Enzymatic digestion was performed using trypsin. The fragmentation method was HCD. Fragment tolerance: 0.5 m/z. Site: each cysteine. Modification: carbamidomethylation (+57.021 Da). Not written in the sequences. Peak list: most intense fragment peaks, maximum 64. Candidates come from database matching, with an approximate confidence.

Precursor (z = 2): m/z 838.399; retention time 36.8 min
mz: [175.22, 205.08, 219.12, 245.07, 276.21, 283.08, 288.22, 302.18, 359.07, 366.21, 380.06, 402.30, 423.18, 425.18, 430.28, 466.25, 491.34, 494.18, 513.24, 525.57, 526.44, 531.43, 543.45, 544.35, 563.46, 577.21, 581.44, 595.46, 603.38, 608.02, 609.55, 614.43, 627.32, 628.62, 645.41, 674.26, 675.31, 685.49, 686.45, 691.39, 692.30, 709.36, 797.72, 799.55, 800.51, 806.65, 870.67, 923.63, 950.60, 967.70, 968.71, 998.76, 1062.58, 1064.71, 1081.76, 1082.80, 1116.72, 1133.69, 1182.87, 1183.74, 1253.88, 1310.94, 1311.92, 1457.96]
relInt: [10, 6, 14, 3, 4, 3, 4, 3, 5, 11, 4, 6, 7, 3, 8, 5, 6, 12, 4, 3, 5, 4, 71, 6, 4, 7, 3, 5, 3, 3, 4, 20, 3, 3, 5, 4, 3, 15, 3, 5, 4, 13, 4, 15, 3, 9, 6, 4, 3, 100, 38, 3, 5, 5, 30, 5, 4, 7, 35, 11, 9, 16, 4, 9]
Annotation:
| m/z | ion |
|---|---|
| 175.22 | y1 +R |
| 288.22 | y2 +I |
| 543.45 | y5 +PGT |
| 614.43 | y6 +A |
| 685.49 | y7 +A |
| 799.55 | y8 +N |
| 870.67 | y9 +A |
| 967.70 | y10 +P |
| 1081.76 | y11 +N |
| 1182.87 | y12 +T |
| 1253.88 | y13 +A |
| 1310.94 | y14 +G |
| 1457.96 | y15 +M[+15.9949] |
| 219.12 | b2 +AM[+15.9949] |
| 366.21 | b3 +M[+15.9949] |
| 423.18 | b4 +G |
| 494.18 | b5 +A |
| 595.46 | b6 +T |
| 709.36 | b7 +N |
| 806.65 | b8 +P |
| 1062.58 | b11 +ANA |
| 1133.69 | b12 +A |
| 525.57 | y5-H2O |
| 526.44 | y5-NH3 |
| 950.60 | y10-NH3 |
| 1064.71 | y11-NH3 |
| 577.21 | b6-H2O |
| 691.39 | b7-H2O |
| 466.25 | a5 |
| 544.35 | y5 iso1 |
| 686.45 | y7 iso1 |
| 800.51 | y8 iso1 |
| 968.71 | y10 iso1 |
| 1082.80 | y11 iso1 |
| 1183.74 | y12 iso1 |
| 1311.92 | y14 iso1 |
Peptide: AM[+15.9949]M[+15.9949]GATNPANAAPGTIR 0.99
Matched intensity: 82%
Bonds covered: 13 of 16
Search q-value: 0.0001
Species: Deinococcus radiodurans
Neutral mass: 1674.783 Da
Order not fixed by the main ion series: A1-M2, P13-T15